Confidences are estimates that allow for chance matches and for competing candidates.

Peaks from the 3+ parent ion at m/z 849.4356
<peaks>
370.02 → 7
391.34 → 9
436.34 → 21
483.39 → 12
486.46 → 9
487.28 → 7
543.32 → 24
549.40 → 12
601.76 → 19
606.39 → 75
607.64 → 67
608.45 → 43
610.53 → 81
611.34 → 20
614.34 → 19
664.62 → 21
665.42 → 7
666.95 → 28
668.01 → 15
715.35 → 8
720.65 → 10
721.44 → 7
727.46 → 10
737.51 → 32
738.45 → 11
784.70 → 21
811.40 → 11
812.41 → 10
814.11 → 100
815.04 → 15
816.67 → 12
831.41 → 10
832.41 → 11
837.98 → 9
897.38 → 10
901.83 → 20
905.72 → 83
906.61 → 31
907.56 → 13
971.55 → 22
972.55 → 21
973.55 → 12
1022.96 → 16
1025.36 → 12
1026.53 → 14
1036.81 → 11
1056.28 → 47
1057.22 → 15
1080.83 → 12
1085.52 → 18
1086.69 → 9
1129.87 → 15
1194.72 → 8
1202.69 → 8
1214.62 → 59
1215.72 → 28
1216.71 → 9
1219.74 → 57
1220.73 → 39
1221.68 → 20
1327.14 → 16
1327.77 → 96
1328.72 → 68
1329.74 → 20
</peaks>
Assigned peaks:
436.34: y(3)+
543.32: b(5)+
549.40: y(4)+
606.39: y(5)+
610.53: y(11)++
664.62: b(11)++
666.95: y(12)++
737.51: y(6)+
738.45: y(6)+ 13C
905.72: b(16)++
1056.28: b(19)++
1085.52: b(9)+
1086.69: b(9)+ 13C
1129.87: b(20)++
1202.69: y(11)-NH3+
1214.62: b(10)+
1215.72: b(10)+ 13C
1219.74: y(11)+
1220.73: y(11)+ 13C
1327.77: b(11)+
1328.72: b(11)+ 13C
Ranking:
  SVDQLEK[+43.0058]EIELPSGQLMGLFNR: uncertain
  [+43.0058]-SVDQLEKEIELPSGQLMGLFNR: outside chance
The site of the modification is ambiguous.

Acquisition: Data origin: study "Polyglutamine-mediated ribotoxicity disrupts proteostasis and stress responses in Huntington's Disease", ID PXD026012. The study covers Homo sapiens and Mus musculus. Sample conditions: method: CID, ion trap MS/MS peak list (MaxQuant). Digestion protease: trypsin. Expect fragment mass errors of up to 0.5 m/z.